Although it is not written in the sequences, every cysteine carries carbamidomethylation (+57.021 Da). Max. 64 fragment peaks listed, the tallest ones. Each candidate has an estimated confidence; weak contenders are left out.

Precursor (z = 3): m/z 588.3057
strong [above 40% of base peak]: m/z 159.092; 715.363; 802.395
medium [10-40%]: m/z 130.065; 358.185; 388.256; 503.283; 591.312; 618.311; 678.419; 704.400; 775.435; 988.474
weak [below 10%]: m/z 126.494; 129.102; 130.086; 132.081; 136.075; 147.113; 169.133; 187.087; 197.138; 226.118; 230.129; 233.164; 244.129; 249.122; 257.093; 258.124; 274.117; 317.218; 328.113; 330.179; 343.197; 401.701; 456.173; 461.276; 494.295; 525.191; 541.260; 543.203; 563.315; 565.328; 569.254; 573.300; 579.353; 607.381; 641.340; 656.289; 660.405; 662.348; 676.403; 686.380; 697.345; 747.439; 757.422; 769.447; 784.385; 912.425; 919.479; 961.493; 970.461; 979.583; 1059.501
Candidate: N(+0.98)KVTFIAWSPDDAGIK, 99%
Mods: deamidation on N1 | Molecular formula: C81H123N19O25 | Calculated mass: 1761.8938 Da | Precursor mass error: +0.9 ppm | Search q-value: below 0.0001 | Protein match: Cofilin (SMACR_12757, A0A8S9A0L3) | Protein positions: 74-89 | Precursor neutral mass: 1761.895 Da | Order not fixed by the main ion series: N1-K2, T4-F5, G14-I15
Matched peaks:
y1-H2O+	129.102
y1-NH3+	130.086
y1+	147.113
imm. W	159.092
b2-H2O+	226.118
AW-CO internal	230.129
b2+	244.129
TF internal	249.122
AW internal	258.124
WS internal	274.117
y3+	317.218
PDD internal	328.113
b3+	343.197
y7++	358.185
y4+	388.256
y8++	401.701
PDDAG internal	456.173
VTFI internal	461.276
y5+	503.283
a5+	563.315
PDDAGI internal	569.254
b10++	573.300
b5+	591.312
y6+	618.311
a6+	676.403
b6-H2O+	686.380
y7-H2O+	697.345
b6+	704.400
y7+	715.363
a7+	747.439
b7-H2O+	757.422
b7+	775.435
y8-H2O+	784.385
y8+	802.395
y9-H2O+	970.461
y9+	988.474
y10+	1059.501

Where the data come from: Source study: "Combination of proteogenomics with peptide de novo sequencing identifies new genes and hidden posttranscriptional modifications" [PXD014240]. The sample is from Sordaria macrospora. Experimental condition: strain: R19027 (wild type); genotype: wild type; genome: PRJNA391581; material: mycelium; time: 7 days; medium: BMM liquid medium; method: trypsin digestion, pH 8. Protease: trypsin.